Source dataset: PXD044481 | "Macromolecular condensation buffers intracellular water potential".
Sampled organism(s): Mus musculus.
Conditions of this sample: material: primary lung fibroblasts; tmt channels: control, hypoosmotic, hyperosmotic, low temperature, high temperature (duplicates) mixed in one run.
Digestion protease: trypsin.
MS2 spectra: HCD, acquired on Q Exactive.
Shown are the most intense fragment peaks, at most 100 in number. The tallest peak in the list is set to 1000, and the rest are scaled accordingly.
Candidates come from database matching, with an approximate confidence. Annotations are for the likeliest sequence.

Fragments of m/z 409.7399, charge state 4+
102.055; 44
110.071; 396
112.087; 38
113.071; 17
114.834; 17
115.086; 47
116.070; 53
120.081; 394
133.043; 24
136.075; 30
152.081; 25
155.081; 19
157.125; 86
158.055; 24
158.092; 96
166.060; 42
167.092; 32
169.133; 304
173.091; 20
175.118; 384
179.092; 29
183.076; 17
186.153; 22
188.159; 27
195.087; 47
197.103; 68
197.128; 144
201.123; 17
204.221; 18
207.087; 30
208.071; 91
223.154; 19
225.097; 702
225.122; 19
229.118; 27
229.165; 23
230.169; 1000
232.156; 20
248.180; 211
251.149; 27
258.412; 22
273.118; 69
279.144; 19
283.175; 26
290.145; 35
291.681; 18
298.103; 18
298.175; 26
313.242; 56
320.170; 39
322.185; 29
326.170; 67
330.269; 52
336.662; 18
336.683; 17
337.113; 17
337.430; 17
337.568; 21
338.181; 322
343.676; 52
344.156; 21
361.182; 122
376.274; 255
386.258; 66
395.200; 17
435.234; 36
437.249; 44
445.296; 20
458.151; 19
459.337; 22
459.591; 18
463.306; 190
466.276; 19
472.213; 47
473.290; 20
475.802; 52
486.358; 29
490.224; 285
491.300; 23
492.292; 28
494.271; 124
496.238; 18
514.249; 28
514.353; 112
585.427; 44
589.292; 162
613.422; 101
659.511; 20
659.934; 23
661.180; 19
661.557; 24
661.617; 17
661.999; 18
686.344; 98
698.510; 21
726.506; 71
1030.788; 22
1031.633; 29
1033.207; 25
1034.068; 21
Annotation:
m/z 102.055: Imm-E
m/z 110.071: Imm-H
m/z 112.087: Imm-R-NH3
m/z 158.092: y(1)-NH3
m/z 175.118: y(1)
m/z 197.103: a(2)
m/z 207.087: b(2)-H2O
m/z 225.097: b(2)
m/z 230.169: cleaved tag
m/z 273.118: y(2)-NH3
m/z 290.145: y(2)
m/z 320.170: b(3)-H2O
m/z 326.170: internal PVE
m/z 338.181: b(3)
m/z 343.676: y(6)^2
m/z 344.156: y(3)-NH3
m/z 361.182: y(3)
m/z 437.249: b(4)
m/z 466.276: a(5)
m/z 472.213: y(4)-H2O
m/z 475.802: b(7)^2
m/z 490.224: y(4)
m/z 494.271: b(5)
m/z 514.353: internal GVK(+229.16)
m/z 589.292: y(5)
m/z 613.422: internal VGVK(+229.16)
m/z 686.344: y(6)
ID: SHLVGVK(+229.16)PVEADR [secure]
Elemental formula: C69[13C]4H123N20[15N]O21 | Explained intensity: 57% | Bonds covered: 10 of 12 | Observed mass: 1634.930 Da | Order not shown by the fragments: S1-H2, V6-K7